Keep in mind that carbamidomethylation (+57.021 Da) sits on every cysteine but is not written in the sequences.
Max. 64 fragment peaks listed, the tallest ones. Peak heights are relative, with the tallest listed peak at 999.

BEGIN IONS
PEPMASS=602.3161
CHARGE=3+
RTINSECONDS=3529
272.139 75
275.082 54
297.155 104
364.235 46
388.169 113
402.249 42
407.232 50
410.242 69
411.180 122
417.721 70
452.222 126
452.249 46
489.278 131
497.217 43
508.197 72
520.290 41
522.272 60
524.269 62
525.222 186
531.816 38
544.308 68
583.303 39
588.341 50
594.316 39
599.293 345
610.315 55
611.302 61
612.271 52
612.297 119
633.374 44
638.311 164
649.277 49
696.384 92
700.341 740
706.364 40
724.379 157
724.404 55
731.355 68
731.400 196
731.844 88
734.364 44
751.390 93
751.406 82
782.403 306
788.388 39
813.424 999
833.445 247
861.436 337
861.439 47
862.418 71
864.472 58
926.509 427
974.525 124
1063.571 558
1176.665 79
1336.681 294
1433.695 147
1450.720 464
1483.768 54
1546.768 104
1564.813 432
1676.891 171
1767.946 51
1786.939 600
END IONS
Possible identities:
#1 QLLNCLHIITFYNR, almost certain
PTMs: only the fixed ones
Chemical formula: C82H129N23O21S
Calculated monoisotopic mass: 1803.9454 Da
Precursor error: -10.5 ppm
Intensity explained: 57%
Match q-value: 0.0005
Neutral mass: 1803.926 Da
Order taken from the database: C5-L6, Y12-R14
Ion assignments:
275.082  int(NC)
364.235  int(LHI)
411.180  int(CLH)
452.222  y3
452.249  b4-17
525.222  int(NCLH)
544.308  b9-18^2
599.293  y4
611.302  b5-18
700.341  y5
724.379  b6-18
782.403  y12^2
813.424  y6
861.439  b7-18
862.418  b7-17
926.509  y7
974.525  b8-18
1063.571  y8
1336.681  y10
1433.695  y11-17
1450.720  y11
1546.768  y12-17
1676.891  y13

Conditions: Conditions of this sample: extract: PBS wash with protease inhibitors. The peptides result from digestion with trypsin. Acquisition instrument: timsTOF Pro.